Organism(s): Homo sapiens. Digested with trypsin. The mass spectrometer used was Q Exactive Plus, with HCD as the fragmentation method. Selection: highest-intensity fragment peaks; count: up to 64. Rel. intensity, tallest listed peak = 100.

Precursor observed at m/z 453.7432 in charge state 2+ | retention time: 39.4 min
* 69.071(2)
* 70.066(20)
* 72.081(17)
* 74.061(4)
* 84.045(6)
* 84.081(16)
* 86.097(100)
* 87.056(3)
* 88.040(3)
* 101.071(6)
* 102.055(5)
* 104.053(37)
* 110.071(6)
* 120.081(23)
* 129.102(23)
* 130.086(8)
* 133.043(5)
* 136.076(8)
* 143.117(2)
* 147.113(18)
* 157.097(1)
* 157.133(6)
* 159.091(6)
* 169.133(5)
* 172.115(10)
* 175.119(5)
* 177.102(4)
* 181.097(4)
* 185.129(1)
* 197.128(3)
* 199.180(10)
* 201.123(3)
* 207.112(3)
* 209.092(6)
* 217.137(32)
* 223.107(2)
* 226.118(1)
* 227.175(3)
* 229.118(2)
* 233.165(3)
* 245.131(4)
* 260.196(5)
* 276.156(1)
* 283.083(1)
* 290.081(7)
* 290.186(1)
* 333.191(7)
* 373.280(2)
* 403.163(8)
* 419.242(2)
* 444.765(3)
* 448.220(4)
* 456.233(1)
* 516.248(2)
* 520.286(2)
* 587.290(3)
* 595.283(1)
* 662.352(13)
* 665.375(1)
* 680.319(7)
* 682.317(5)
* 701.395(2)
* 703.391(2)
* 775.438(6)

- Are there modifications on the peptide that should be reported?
  The answer is yes: carbamidomethylation on C3.

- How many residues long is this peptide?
  It has 7 residues.

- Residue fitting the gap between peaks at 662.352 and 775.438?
  Difference 113.086, in line with leucine or isoleucine (L/I) (residue mass 113.084).

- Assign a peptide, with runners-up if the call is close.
  MLC[Carbamidomethyl]EILK
P(correct): 95%
Also possible: n/a

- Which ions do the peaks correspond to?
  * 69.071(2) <?>
* 70.066(20) <?>
* 72.081(17) <?>
* 74.061(4) <?>
* 84.045(6) <Imm-E-18>
* 84.081(16) <Imm-K-17>
* 86.097(100) <Imm-L/I>
* 87.056(3) <?>
* 88.040(3) <?>
* 101.071(6) <?>
* 102.055(5) <Imm-E>
* 104.053(37) <Imm-M>
* 110.071(6) <?>
* 120.081(23) <?>
* 129.102(23) <y1-18>
* 130.086(8) <y1-17>
* 133.043(5) <Imm-C(cam)>
* 136.076(8) <?>
* 143.117(2) <?>
* 147.113(18) <y1>
* 157.097(1) <?>
* 157.133(6) <?>
* 159.091(6) <?>
* 169.133(5) <?>
* 172.115(10) <?>
* 175.119(5) <?>
* 177.102(4) <?>
* 181.097(4) <?>
* 185.129(1) <?>
* 197.128(3) <?>
* 199.180(10) <int(IL-28)>
* 201.123(3) <?>
* 207.112(3) <?>
* 209.092(6) <?>
* 217.137(32) <a2>
* 223.107(2) <?>
* 226.118(1) <?>
* 227.175(3) <int(IL)>
* 229.118(2) <?>
* 233.165(3) <?>
* 245.131(4) <b2>
* 260.196(5) <y2>
* 276.156(1) <?>
* 283.083(1) <?>
* 290.081(7) <int(C[Carbamidomethyl]E)>
* 290.186(1) <?>
* 333.191(7) <?>
* 373.280(2) <y3>
* 403.163(8) <int(LC[Carbamidomethyl]E)>
* 419.242(2) <?>
* 444.765(3) <?>
* 448.220(4) <?>
* 456.233(1) <?>
* 516.248(2) <int(LC[Carbamidomethyl]EI)>
* 520.286(2) <?>
* 587.290(3) <?>
* 595.283(1) <?>
* 662.352(13) <y5>
* 665.375(1) <?>
* 680.319(7) <?>
* 682.317(5) <?>
* 701.395(2) <?>
* 703.391(2) <?>
* 775.438(6) <y6>

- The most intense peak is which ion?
  The peak at m/z 86.097 comes from Imm-L/I, that is, the immonium ion of leucine or isoleucine.

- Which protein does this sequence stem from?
  Engulfment and cell motility protein 1 (ELMO1, Q92556), residues 423 to 429.

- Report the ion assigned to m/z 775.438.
  m/z 775.438 is y6: the last 6 residues (LCEILK), charge 1+.